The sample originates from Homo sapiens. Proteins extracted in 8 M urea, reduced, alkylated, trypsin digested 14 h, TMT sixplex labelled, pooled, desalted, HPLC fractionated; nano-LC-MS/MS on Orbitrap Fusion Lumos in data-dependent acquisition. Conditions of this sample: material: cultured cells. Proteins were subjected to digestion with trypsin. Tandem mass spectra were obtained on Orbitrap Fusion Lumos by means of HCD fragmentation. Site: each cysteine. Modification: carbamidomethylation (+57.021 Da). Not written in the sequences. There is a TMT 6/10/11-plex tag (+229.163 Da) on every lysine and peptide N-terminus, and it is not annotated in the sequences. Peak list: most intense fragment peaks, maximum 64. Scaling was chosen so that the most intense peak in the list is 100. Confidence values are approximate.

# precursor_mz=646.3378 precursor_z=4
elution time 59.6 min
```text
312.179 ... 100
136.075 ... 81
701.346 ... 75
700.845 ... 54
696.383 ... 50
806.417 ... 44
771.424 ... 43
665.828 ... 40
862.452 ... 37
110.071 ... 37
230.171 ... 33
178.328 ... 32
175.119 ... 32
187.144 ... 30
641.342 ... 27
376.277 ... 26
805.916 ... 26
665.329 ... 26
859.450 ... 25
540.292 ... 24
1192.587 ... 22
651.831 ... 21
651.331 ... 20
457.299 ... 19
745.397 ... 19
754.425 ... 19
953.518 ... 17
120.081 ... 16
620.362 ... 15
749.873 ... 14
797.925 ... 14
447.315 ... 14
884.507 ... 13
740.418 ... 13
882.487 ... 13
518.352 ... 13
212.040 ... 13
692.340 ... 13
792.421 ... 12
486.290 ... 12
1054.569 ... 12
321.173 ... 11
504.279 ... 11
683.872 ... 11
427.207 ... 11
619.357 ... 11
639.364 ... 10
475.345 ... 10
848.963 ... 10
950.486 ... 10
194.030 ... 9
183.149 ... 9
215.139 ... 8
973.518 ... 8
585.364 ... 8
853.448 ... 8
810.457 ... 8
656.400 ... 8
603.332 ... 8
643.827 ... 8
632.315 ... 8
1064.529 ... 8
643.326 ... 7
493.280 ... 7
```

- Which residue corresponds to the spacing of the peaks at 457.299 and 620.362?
  Gap: 163.063 | Match: tyrosine (Y) | Residue mass: 163.063

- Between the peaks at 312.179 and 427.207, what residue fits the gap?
  They sit 115.028 apart, and that matches aspartate (D) (residue mass 115.027).

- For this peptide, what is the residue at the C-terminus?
  R (arginine).

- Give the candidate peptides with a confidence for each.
  NLYSQDNQHAPLLYGVLDHR - secure, 99%

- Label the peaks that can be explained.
  175.119 = y_1; 312.179 = y_2; 427.207 = y_3; 540.292 = y_4; 639.364 = y_5; 696.383 = y_6; 859.450 = y_7; 457.299 = b_2; 620.362 = b_3; 950.486 = b_6; 1064.529 = b_7; 1192.587 = b_8; 665.329 = b_9^2; 700.845 = b_10^2; 805.916 = b_12^2; 862.452 = b_13^2; 603.332 = b_3-17; 692.340 = b_10-17^2; 853.448 = b_13-18^2; 110.071 = Imm-H; 136.075 = Imm-Y; 230.171 = intact tag; 665.828 = b_9^2 M+1; 701.346 = b_10^2 M+1; 806.417 = b_12^2 M+1

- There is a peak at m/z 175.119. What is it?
  Ion y_1 is the peak at m/z 175.119: the last residue (R), charge 1+.